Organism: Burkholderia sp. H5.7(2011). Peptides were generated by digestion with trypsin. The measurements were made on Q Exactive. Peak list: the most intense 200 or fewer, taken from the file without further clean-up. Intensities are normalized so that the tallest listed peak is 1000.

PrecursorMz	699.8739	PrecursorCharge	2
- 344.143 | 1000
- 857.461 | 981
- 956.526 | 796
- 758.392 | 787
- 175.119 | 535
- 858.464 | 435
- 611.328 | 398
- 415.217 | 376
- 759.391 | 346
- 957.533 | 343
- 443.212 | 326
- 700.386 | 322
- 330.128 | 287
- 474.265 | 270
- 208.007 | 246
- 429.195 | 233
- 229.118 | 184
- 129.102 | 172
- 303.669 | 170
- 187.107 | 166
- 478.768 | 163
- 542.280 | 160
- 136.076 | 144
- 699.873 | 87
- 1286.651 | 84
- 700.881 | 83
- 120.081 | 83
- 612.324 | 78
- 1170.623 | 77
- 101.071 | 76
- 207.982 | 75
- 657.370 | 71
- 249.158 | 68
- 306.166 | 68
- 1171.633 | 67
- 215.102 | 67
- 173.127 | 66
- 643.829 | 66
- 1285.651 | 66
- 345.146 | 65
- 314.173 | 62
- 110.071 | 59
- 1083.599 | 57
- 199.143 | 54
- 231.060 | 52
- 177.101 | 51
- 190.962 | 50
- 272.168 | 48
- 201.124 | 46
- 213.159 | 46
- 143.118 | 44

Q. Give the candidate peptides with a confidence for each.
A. IDDVVVFHALDR [0.99]

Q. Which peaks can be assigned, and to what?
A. Imm-H at 110.07; Imm-F at 120.08; y1 at 175.12; internal DV-CO at 187.11; internal VV at 199.14; a2 at 201.12; internal DV at 215.10; b2 at 229.12; internal DD at 231.06; internal DVV at 314.17; internal DDV at 330.13; b3 at 344.14; b3 isotope at 345.15; a4 at 415.22; internal DDVV at 429.20; b4 at 443.21; y4 at 474.27; y8 2+ at 478.77; b5 at 542.28; y5 at 611.33; parent 2+ at 699.87; y6 at 758.39; y6 isotope at 759.39; y7 at 857.46; y7 isotope at 858.46; y8 at 956.53; y8 isotope at 957.53; y10 at 1170.62; y10 isotope at 1171.63; y11 at 1285.65; y11 isotope at 1286.65